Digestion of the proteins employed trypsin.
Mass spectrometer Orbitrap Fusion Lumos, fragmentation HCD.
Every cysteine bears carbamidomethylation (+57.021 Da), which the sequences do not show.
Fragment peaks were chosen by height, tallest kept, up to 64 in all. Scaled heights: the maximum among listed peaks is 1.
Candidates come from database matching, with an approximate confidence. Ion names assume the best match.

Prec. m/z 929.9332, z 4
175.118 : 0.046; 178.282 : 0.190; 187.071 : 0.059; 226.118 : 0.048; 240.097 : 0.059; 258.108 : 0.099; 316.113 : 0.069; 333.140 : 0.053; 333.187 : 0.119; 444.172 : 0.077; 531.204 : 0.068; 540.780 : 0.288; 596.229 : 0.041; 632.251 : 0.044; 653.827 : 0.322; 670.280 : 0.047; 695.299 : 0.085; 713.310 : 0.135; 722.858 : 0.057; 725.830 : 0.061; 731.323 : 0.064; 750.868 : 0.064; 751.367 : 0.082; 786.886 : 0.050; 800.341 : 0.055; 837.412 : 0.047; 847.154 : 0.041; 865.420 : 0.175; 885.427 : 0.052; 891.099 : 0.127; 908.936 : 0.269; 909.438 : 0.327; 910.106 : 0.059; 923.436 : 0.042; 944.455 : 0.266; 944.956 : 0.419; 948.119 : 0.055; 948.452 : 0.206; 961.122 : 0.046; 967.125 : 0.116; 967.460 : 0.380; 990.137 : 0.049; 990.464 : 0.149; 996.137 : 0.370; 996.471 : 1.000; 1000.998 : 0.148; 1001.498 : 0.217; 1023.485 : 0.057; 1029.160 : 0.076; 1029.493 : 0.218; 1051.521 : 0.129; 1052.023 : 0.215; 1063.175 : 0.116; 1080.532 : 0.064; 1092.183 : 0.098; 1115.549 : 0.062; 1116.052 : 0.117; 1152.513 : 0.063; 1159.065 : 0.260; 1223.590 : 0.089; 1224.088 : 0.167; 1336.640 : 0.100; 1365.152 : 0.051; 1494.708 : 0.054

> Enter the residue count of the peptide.
The peptide has 38 residues.

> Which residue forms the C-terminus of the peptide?
Arginine, written R.

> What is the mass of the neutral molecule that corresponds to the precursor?
Computed: 3715.704 Da. Method: (m/z − 1.00728) × 4.

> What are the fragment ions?
175.118 y1; 333.187 y3; 540.780 y10(2+); 653.827 y12(2+); 750.868 y14(2+); 865.420 y17(2+); 908.936 y18(2+); 944.455 y19(2+); 1000.998 y20(2+); 1051.521 y21(2+); 1115.549 y22(2+); 1159.065 y23(2+); 1223.590 y24(2+); 891.099 y26(3+); 910.106 y27(3+); 948.119 y29(3+); 967.125 y30(3+); 996.137 y31(3+); 1029.160 y32(3+); 187.071 b2; 316.113 b3; 444.172 b4; 531.204 b5; 632.251 b6; 731.323 b7; 713.310 b7-H2O; 800.341 b8-H2O; 226.118 int(PQ); 240.097 int(EQ-H2O); 258.108 int(EQ); 751.367 y14(2+) iso1; 909.438 y18(2+) iso1; 944.956 y19(2+) iso1; 967.460 y30(3+) iso1; 996.471 y31(3+) iso1; 1001.498 y20(2+) iso1; 1029.493 y32(3+) iso1; 1052.023 y21(2+) iso1; 1116.052 y22(2+) iso1; 1224.088 y24(2+) iso1

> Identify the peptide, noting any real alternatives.
1. GEEQSTVSGGGGPQESQTLASGTAGHPEPPRPQGDSAR, 0.99

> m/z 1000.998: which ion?
The ion y20(2+) accounts for m/z 1000.998: the last 20 residues (LASGTAGHPEPPRPQGDSAR), charge 2+.

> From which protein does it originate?
E3 ubiquitin-protein ligase RNF217 (RNF217, Q8TC41), residues 2 to 39.

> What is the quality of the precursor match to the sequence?
The calculated value is m/z 929.9337, and the resulting error is -0.6 ppm.

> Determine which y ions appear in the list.
y1, y3, y10, y12, y14, y17, y18, y19, y20, y21, y22, y23, y24, y26, y27, y29, y30, y31 and y32.